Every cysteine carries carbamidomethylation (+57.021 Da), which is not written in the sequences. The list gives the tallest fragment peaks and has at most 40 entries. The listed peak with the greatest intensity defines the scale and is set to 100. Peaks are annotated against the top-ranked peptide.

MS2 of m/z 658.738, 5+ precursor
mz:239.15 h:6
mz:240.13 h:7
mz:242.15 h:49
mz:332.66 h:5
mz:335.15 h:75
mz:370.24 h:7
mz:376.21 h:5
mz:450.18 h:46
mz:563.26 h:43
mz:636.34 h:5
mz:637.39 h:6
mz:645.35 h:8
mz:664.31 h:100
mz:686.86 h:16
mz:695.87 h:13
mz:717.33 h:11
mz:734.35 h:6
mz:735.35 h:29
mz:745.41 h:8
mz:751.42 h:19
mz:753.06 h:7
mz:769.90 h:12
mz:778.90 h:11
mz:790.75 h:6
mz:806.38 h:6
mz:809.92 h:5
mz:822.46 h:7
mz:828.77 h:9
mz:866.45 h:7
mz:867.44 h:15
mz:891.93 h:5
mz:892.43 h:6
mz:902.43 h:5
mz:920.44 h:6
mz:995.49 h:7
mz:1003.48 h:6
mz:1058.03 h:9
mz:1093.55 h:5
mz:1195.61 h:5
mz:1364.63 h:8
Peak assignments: 335.15 = y2, 450.18 = y3, 563.26 = y4, 664.31 = y5, 332.66 = y5²⁺, 735.35 = y6, 806.38 = y7, 778.90 = y14²⁺, 242.15 = b2, 370.24 = b3, 645.35 = b12²⁺, 695.87 = b13²⁺, 745.41 = b14²⁺, 809.92 = b15²⁺, 867.44 = b16²⁺, 753.06 = b21³⁺, 790.75 = b22³⁺, 828.77 = b23³⁺, 717.33 = y6-H2O, 769.90 = y14-H2O²⁺, 891.93 = y16-H2O²⁺, 892.43 = y16-NH3²⁺, 636.34 = b12-H2O²⁺, 686.86 = b13-H2O²⁺
Best hit: LQKPAVVDHDSVTVEDPNRVGLNAATLDCR
Match confidence: very strong
Modifications: only the fixed ones
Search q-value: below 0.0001
From protein: Uncharacterized protein (LtaPh_1507700, A0A640KDV4)
Location: 132-161
Observed mass: 3288.654 Da

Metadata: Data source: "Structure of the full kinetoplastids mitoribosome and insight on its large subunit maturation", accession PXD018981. The study covers Leishmania tarentolae and Trypanosoma cruzi cruzi. Cryo-EM study of mitoribosomes purified from the kinetoplastid parasites Leishmania tarentolae and Trypanosoma cruzi. Proteomics of the purified mitoribosome samples identifies their protein composition. The two species are analysed separately, without a treatment comparison. For digestion, trypsin was used. The mass spectrometer used was Q Exactive, with HCD as the fragmentation method.